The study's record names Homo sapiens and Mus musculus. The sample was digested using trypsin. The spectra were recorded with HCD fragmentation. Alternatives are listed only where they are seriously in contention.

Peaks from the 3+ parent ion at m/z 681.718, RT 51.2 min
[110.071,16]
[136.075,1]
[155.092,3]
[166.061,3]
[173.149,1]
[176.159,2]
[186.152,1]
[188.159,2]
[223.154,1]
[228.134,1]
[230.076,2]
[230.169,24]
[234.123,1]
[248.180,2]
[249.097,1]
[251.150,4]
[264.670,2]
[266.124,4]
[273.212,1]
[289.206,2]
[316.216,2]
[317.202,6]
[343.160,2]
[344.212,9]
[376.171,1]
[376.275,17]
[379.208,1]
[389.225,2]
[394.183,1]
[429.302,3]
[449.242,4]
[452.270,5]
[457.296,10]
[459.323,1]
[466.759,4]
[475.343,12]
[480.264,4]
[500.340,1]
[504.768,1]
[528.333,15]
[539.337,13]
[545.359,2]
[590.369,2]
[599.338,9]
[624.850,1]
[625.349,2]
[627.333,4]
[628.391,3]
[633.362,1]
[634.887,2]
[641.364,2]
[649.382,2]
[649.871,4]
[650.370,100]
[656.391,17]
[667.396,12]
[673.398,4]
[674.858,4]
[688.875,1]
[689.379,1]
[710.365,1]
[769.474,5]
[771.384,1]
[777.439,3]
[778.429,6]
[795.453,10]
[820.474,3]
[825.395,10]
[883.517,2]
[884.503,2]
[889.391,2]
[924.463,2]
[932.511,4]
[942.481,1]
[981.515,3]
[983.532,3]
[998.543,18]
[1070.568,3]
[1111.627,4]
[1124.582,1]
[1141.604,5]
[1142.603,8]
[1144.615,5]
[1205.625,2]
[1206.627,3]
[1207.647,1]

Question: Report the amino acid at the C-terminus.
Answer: Lysine (K)

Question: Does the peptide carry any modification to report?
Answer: Yes, the peptide carries a TMT 6/10/11-plex tag on the N-terminus and a TMT 6/10/11-plex tag on K13.

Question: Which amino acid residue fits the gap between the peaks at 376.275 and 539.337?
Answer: Subtraction gives 163.062, which matches the residue mass of tyrosine (Y) (163.063).

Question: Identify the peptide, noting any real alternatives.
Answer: [TMT6plex]-NLAQLNDIHQQYK[TMT6plex] (prob. 0.99)

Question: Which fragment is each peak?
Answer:
376.275 → y1
539.337 → y2
667.396 → y3
795.453 → y4
932.511 → y5
466.759 → y5^2+
344.212 → b1
457.296 → b2
528.333 → b3
656.391 → b4
769.474 → b5
883.517 → b6
998.543 → b7
1111.627 → b8
624.850 → b9^2+
688.875 → b10^2+
649.382 → y3-H2O
650.370 → y3-NH3
777.439 → y4-H2O
778.429 → y4-NH3
1142.603 → y7-H2O
981.515 → b7-NH3
316.216 → a1
429.302 → a2
500.340 → a3
223.154 → int(IH-CO)
228.134 → int(LN)
230.076 → int(ND)
251.150 → int(IH)
266.124 → int(HQ)
343.160 → int(LND)
379.208 → int(IHQ)
394.183 → int(HQQ)
110.071 → immonium H
136.075 → immonium Y
230.169 → whole tag
625.349 → b9^2+ M+1
689.379 → b10^2+ M+1

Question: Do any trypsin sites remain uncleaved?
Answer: No.

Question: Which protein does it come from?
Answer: Coiled-coil domain-containing protein 134 (CCDC134, Q9H6E4, Homo sapiens), residues 52 to 64 (not unique: other genes encoding it, 1).